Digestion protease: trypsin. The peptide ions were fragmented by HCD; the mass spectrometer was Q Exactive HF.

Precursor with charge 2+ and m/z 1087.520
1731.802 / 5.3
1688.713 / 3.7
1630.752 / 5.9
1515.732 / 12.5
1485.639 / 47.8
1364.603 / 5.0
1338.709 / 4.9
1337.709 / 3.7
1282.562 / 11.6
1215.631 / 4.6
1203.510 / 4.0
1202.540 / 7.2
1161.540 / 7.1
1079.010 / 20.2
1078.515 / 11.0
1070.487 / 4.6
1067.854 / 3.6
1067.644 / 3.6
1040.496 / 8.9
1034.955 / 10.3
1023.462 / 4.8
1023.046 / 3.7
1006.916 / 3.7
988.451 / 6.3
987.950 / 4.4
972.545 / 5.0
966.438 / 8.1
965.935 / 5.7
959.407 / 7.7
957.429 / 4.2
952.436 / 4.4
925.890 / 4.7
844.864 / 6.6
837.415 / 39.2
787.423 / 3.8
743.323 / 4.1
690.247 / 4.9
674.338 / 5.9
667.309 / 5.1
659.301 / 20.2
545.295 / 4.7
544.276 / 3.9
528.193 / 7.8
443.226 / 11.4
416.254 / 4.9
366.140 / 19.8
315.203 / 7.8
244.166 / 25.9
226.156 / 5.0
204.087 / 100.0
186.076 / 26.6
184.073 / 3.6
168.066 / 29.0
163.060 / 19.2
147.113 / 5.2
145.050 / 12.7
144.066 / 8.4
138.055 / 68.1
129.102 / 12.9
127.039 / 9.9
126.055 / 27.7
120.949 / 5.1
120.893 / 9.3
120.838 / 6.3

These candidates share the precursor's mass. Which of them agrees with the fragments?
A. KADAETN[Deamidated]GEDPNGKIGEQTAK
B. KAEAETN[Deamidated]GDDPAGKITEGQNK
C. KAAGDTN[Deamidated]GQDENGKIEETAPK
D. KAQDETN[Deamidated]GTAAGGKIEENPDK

The peptide is KAAGDTN[Deamidated]GQDENGKIEETAPK (C).

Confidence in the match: 0.99
Explained peaks:
129.102 → y1-H2O
147.113 → y1
226.156 → y2-H2O
244.166 → y2
315.203 → y3
416.254 → y4
443.226 → b5
544.276 → b6
545.295 → y5
659.301 → b7
674.338 → y6
787.423 → y7
952.436 → y18(2+)
957.429 → b19-NH3(2+)
959.407 → b10
965.935 → b19(2+)
966.438 → b19(2+) isotope
972.545 → y9
987.950 → y19(2+)
988.451 → y19(2+) isotope
1023.462 → y20(2+)
1078.515 → precursor-H2O(2+)
1079.010 → precursor-NH3(2+)
1215.631 → y11
1515.732 → y14
1630.752 → y15
1731.802 → y16